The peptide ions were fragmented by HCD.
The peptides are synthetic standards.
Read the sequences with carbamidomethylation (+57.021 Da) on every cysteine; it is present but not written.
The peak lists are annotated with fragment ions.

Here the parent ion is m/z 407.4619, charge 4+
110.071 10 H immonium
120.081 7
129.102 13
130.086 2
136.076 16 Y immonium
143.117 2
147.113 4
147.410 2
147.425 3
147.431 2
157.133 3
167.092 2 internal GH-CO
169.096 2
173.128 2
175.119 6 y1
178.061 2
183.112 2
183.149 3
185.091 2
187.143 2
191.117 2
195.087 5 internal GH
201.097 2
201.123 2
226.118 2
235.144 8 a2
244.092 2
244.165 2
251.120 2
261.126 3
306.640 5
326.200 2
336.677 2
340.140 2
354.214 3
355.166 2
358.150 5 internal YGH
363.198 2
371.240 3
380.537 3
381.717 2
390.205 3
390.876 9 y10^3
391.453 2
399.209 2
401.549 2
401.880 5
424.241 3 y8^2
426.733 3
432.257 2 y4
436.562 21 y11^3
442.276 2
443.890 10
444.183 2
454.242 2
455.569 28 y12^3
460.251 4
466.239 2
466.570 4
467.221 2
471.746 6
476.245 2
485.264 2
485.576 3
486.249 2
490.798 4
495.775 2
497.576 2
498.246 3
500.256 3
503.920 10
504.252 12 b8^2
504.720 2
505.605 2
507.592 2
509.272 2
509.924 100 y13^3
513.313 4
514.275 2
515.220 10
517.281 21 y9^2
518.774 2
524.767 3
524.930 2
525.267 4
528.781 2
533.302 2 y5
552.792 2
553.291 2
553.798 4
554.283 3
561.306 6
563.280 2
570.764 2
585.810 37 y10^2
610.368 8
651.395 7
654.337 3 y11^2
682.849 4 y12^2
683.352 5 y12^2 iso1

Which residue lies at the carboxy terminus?
The residue is arginine (R).

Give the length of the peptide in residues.
The peptide is 14 residues long.

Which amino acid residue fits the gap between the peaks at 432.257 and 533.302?
The spacing of 101.045 matches threonine (T), whose residue mass is 101.048.

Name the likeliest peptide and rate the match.
VYGHHWRASTSGLR
Chance of being right: 99%
Could also be: none

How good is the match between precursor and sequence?
The calculated m/z equals 407.4617; accordingly, the error equals +0.6 ppm.

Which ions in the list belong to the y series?
y1, y4, y5, y8, y9, y10, y11, y12 and y13.

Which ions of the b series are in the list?
b8.

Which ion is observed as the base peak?
m/z 509.924, ion y13^3, the last 13 residues (YGHHWRASTSGLR), charge 3+.